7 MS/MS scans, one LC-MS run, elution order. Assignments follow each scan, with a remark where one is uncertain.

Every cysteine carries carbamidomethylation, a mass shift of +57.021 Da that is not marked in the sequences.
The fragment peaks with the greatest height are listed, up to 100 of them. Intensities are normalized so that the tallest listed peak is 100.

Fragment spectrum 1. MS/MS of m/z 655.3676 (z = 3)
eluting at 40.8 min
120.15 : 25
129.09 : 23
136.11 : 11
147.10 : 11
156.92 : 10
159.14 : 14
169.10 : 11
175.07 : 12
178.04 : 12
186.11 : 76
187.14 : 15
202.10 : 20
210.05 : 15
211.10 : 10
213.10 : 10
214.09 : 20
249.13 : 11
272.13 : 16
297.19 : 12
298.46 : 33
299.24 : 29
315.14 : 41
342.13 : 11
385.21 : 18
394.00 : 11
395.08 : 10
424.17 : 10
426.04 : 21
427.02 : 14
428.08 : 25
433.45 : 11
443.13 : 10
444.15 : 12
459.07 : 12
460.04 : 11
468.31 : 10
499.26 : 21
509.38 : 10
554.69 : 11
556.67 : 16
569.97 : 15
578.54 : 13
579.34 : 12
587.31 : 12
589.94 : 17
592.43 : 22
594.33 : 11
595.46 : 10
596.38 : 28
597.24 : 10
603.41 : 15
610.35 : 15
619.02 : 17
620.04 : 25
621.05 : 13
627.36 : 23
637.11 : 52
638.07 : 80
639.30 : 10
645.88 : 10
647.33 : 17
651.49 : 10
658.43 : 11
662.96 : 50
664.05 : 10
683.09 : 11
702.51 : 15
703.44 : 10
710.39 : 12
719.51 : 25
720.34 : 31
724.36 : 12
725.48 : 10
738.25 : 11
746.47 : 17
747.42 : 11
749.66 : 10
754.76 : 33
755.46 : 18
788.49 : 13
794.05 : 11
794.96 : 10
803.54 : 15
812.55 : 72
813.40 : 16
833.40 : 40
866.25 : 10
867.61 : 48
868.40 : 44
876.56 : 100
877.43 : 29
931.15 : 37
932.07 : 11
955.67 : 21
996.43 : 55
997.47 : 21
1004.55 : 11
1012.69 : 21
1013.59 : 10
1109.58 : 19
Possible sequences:
1) VLKDAVNNITAKGITDYK selected as M+1: 35%
2) VLKDAVN[Deamidated]NITAKGITDYK: 10%
What each peak is (first sequence): 136.11 [Y immonium], 147.10 [y1], 662.96 [b13^2+], 754.76 [y14^2+], 996.43 [y9], 997.47 [y9 M+1], 1109.58 [y10]

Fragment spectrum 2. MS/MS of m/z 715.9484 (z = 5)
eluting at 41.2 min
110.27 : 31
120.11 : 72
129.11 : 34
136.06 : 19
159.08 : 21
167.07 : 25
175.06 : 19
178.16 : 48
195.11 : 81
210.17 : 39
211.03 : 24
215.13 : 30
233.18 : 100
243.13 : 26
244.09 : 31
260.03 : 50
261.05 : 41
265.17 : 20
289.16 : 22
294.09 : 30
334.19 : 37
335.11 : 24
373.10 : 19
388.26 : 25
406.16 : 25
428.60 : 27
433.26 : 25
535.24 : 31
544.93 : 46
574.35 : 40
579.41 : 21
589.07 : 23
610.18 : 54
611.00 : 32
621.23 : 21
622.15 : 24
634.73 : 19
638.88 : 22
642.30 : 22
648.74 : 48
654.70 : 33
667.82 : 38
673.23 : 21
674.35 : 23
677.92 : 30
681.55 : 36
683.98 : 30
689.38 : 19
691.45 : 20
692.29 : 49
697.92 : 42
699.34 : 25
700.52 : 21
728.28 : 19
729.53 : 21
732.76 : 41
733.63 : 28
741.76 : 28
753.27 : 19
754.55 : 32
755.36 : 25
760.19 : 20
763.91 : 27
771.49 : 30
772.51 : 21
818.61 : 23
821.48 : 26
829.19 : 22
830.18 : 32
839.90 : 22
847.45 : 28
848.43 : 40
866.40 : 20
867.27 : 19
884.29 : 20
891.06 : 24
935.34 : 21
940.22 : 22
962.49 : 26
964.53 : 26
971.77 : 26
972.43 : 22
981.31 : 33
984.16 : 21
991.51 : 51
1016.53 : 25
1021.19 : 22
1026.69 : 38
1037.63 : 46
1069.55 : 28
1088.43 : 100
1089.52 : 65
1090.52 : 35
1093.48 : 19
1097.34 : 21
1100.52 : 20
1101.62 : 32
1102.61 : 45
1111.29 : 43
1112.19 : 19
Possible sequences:
1) GHVGQDRVDFGQTEPHTVLFHEPGSSSVWVGGR selected as M+1: 85%
Source protein: Semaphorin-7A (SEMA7A, O75326)
Residues: 60-92
What each peak is: 110.27 [H immonium], 120.11 [F immonium], 159.08 [W immonium], 167.07 [a2], 175.06 [y1], 195.11 [b2], 289.16 [y3], 294.09 [b3], 388.26 [y4], 544.93 [y11^2+], 574.35 [y5], 692.29 [b19^3+], 699.34 [b13^2+], 763.91 [b14^2+], 821.48 [a8], 847.45 [y8], 964.53 [b9], 981.31 [b18^2+], 991.51 [y10], 1037.63 [b19^2+], 1088.43 [y11], 1093.48 [b10-H2O], 1111.29 [b20^2+]

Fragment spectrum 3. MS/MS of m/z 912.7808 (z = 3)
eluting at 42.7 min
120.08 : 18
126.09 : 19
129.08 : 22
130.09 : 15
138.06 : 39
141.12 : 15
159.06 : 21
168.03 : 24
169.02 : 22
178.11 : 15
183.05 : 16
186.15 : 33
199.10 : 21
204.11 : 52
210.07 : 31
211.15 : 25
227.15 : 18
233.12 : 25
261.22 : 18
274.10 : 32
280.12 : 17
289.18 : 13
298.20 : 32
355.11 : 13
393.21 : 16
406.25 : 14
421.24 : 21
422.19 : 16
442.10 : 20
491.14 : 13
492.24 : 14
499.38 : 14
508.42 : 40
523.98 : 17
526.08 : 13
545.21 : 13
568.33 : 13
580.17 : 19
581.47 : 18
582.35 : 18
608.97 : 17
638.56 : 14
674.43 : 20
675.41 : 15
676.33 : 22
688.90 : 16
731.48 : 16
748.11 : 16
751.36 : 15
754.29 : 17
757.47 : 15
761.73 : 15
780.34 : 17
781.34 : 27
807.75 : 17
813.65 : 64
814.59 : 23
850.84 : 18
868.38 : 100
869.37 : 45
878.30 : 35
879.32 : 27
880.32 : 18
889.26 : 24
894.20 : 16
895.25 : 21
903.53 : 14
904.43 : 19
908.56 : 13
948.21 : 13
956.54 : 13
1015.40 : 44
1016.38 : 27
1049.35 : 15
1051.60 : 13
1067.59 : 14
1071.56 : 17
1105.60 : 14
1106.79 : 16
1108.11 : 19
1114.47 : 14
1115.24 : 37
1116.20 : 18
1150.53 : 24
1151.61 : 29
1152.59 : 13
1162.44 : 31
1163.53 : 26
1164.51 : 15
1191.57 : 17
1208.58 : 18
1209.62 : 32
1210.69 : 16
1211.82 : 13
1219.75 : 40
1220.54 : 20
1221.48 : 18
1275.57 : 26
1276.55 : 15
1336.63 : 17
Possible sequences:
1) APEPISTQ[Deamidated]SHSVLILFHSDNSGENR: 80%
2) APEPISTQSHSVLILFHSDNSGENR selected as M+1: 10%
Source protein: Mannan-binding lectin serine protease 1 (MASP1, P48740)
Residues: 264-288
What each peak is (first sequence): 120.08 [F immonium], 141.12 [a2], 210.07 [y3^2+], 280.12 [b3-H2O], 289.18 [y2], 298.20 [b3], 508.42 [b5 or y9^2+], 545.21 [y5-NH3], 676.33 [y6], 731.48 [b14^2+], 751.36 [y13^2+], 813.65 [y22^3+], 878.30 [y8], 956.54 [y17^2+], 1015.40 [y9], 1016.38 [y9 M+1], 1071.56 [y19^2+], 1115.24 [y20^2+], 1162.44 [y10], 1163.53 [y10 M+1], 1275.57 [y11], 1276.55 [y11 M+1]

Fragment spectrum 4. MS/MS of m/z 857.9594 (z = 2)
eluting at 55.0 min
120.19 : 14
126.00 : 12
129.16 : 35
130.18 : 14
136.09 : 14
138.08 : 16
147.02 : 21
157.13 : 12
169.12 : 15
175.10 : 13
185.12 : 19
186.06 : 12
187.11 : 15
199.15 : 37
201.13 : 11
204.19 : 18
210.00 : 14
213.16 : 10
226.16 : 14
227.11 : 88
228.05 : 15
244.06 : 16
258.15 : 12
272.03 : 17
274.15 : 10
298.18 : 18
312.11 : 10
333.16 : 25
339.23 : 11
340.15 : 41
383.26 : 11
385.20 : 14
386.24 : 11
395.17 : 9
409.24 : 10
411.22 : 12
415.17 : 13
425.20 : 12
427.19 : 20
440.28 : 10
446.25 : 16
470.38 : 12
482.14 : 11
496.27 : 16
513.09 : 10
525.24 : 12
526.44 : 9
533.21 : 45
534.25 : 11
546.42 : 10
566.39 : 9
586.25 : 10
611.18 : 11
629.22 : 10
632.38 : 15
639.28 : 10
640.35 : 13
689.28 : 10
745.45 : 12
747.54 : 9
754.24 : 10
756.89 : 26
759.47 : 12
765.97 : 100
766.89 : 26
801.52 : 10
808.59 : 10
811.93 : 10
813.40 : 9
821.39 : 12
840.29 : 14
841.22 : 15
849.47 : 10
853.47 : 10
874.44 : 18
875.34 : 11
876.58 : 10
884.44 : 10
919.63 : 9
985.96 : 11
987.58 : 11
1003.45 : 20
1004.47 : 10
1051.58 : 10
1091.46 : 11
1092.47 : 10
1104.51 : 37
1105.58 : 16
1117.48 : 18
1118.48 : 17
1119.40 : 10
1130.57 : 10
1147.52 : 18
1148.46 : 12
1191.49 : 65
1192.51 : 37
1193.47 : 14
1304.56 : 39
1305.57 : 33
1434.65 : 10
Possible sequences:
1) IAPQ[Deamidated]LSTEELVSLGEK: 95%
Source protein: Afamin (AFM, P43652)
Residues: 438-453
What each peak is: 129.16 [y1-H2O], 147.02 [y1], 157.13 [a2], 185.12 [b2], 333.16 [y3], 411.22 [b4], 446.25 [y4], 496.27 [a5], 533.21 [y5], 534.25 [y5 M+1], 611.18 [b6], 632.38 [y6], 745.45 [y7], 765.97 [y14^2+], 801.52 [y15^2+], 874.44 [y8], 875.34 [y8 M+1], 1003.45 [y9], 1004.47 [y9 M+1], 1104.51 [y10], 1105.58 [y10 M+1], 1191.49 [y11], 1192.51 [y11 M+1], 1304.56 [y12], 1305.57 [y12 M+1]

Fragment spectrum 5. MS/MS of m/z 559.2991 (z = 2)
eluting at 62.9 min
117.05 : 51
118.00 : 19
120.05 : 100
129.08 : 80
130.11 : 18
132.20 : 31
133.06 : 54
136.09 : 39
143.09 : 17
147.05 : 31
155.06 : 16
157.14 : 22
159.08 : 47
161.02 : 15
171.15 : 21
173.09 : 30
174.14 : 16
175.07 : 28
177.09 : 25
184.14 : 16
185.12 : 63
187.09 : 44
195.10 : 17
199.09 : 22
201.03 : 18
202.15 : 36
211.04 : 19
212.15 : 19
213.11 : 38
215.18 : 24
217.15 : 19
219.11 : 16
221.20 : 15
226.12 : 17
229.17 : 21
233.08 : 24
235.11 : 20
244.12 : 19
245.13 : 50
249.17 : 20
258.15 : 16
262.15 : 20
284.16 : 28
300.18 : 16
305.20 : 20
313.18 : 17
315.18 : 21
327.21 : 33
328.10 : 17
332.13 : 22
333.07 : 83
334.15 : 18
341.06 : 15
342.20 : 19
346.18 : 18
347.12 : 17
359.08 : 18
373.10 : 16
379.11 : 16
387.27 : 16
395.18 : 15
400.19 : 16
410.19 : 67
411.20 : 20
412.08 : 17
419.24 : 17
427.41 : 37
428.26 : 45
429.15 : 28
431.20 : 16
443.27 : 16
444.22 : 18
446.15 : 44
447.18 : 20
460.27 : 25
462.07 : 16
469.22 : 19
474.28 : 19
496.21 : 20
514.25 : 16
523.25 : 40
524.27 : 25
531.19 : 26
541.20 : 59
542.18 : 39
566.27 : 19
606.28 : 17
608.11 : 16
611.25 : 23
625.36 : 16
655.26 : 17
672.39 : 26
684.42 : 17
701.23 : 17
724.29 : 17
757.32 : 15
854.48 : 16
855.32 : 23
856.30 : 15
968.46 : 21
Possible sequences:
1) NSMIPSAATLI: 99%
Source protein: Calsyntenin-3 (CLSTN3, Q9BQT9)
Residues: 841-851
Cleavage: one end was not made by the enzyme
What each peak is: 132.20 [y1], 202.15 [b2], 245.13 [y2], 333.07 [b3], 346.18 [y3], 446.15 [b4], 672.39 [y7], 701.23 [b7], 855.32 [b9-H2O], 968.46 [b10-H2O]

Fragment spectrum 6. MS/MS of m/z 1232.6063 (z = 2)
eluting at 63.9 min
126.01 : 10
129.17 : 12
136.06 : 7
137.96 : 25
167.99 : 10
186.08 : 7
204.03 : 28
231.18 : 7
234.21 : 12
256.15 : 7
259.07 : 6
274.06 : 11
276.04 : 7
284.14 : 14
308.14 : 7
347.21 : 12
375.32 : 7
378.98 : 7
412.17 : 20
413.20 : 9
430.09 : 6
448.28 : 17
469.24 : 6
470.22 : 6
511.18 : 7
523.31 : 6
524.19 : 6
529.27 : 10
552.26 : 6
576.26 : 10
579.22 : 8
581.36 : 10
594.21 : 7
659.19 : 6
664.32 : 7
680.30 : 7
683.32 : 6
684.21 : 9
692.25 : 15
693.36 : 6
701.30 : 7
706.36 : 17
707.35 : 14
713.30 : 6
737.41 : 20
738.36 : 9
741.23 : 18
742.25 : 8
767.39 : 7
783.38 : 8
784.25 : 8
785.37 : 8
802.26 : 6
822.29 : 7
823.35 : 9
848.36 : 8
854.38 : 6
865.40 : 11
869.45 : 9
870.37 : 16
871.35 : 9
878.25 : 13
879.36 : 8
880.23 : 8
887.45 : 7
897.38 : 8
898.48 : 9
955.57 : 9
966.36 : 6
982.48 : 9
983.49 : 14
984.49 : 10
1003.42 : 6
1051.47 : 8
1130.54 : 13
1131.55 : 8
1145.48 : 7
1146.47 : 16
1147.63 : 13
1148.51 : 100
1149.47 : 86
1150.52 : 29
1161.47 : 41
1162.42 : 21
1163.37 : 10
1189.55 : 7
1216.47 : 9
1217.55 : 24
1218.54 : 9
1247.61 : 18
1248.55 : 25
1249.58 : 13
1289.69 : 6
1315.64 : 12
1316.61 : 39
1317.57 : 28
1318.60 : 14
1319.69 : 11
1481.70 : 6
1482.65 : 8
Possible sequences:
1) KAFCSFQ[Deamidated]IYAVPWQGTMTLSK: 95%
Source protein: Cystatin-C (CST3, P01034)
Residues: 120-140
What each peak is: 129.17 [y1-H2O], 136.06 [Y immonium], 234.21 [y2], 347.21 [y3 or b3], 448.28 [y4], 576.26 [b5-H2O], 579.22 [y5], 594.21 [b5], 680.30 [y6], 713.30 [a6], 737.41 [y7], 738.36 [y7 M+1], 741.23 [b6], 742.25 [b6 M+1], 848.36 [y8-NH3], 865.40 [y8], 870.37 [b7], 871.35 [b7 M+1], 966.36 [b8-NH3], 983.49 [b8], 984.49 [b8 M+1], 1051.47 [y9], 1130.54 [y10-H2O], 1146.47 [b9], 1147.63 [b9 M+1], 1148.51 [y10], 1149.47 [y10 M+1], 1189.55 [a10], 1217.55 [b10], 1218.54 [b10 M+1], 1247.61 [y11], 1316.61 [b11], 1317.57 [b11 M+1], 1481.70 [y13]

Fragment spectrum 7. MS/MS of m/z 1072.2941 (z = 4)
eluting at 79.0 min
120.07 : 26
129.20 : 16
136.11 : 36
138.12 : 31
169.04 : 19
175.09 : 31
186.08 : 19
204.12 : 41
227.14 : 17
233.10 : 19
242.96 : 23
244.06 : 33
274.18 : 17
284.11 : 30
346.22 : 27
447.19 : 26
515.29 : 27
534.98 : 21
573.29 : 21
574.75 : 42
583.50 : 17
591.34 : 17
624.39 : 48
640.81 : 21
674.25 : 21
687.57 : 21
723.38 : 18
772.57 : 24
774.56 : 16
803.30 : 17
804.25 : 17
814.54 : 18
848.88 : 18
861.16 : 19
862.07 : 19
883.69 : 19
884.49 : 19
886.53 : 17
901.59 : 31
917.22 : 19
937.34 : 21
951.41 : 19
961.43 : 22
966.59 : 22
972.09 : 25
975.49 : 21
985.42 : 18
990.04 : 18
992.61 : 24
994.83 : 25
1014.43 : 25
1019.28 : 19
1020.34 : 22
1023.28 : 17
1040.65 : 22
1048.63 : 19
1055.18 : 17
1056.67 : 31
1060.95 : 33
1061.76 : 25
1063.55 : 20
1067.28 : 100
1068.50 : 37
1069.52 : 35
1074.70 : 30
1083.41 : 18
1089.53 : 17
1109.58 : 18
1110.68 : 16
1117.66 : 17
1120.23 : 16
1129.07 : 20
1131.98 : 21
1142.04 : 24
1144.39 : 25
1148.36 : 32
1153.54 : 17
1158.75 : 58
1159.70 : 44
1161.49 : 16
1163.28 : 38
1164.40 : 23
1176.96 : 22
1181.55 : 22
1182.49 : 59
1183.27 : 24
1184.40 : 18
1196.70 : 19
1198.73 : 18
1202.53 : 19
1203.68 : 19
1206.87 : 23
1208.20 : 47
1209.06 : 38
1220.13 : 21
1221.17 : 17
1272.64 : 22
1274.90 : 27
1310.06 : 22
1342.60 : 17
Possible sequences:
1) YSLTYIYTGLSKHVEDVPAFQALGSLNDLQFFRYNSK selected as M+1: 70%
2) YSLTYIYTGLSKHVEDVPAFQ[Deamidated]ALGSLNDLQFFRYNSK: 10%
What each peak is (first sequence): 120.07 [F immonium], 136.11 [Y immonium], 233.10 [b2-H2O or b4^2+], 346.22 [b3-H2O], 447.19 [b4-H2O], 723.38 [b6-H2O], 814.54 [y6], 886.53 [b7-H2O], 901.59 [y15^2+], 961.43 [y7], 1074.70 [y18^2+], 1089.53 [y8], 1158.75 [y20^2+], 1182.49 [y31^3+], 1202.53 [y9], 1208.20 [y21^2+]

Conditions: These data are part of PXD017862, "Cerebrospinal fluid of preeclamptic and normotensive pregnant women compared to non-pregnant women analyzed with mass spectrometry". Organism: Homo sapiens. The protein sample was treated with trypsin for digestion. How were the spectra acquired? On Orbitrap Fusion Lumos, using HCD. Low-resolution MS/MS; allow 0.5 m/z on fragment masses.